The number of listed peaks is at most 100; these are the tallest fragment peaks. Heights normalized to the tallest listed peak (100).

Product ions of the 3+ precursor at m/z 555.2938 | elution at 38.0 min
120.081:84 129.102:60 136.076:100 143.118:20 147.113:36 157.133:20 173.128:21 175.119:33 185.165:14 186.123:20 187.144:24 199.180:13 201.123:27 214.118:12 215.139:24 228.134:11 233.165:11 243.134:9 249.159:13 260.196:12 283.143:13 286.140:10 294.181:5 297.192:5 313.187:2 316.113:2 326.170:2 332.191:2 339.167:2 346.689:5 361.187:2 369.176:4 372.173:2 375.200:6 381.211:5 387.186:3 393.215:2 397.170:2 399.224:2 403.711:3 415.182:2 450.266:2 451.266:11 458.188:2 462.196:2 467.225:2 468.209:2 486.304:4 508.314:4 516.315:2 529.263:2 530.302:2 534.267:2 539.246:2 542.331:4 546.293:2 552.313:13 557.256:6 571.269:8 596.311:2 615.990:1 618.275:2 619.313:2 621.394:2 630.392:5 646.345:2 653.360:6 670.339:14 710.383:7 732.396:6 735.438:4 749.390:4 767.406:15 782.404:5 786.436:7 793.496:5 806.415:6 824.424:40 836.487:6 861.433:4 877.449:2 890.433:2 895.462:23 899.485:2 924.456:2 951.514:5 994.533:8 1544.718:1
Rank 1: AAIEEGVVAGGGTTYIR, very strong, 99%
Molecular formula: C72H118N20O25
Calculated mass: 1662.8577 Da
Precursor mass error: +1.1 ppm
Share of listed intensity explained: 37%
Cleavages seen: 10 of 16
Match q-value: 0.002
Residues whose order the peaks leave open: A1-G6, Y15-I16
Peaks accounted for: {"136.076": "immonium Y", "824.424": "y8", "175.119": "y1", "895.462": "y9", "767.406": "y7", "670.339": "b7", "552.313": "y4", "451.266": "y3", "228.134": "VAG internal", "286.140": "EGV internal", "571.269": "b6", "994.533": "y10", "710.383": "y6", "806.415": "y8-H2O", "375.200": "y7-H2O 2+", "653.360": "y5", "346.689": "y6-H2O 2+", "749.390": "y7-H2O", "403.711": "y8-H2O 2+", "316.113": "EEG internal", "877.449": "y9-H2O", "372.173": "IEE internal", "415.182": "EEGV internal"}

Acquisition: Proteins were subjected to digestion with trypsin. Measurements were performed with Q Exactive HF as the instrument.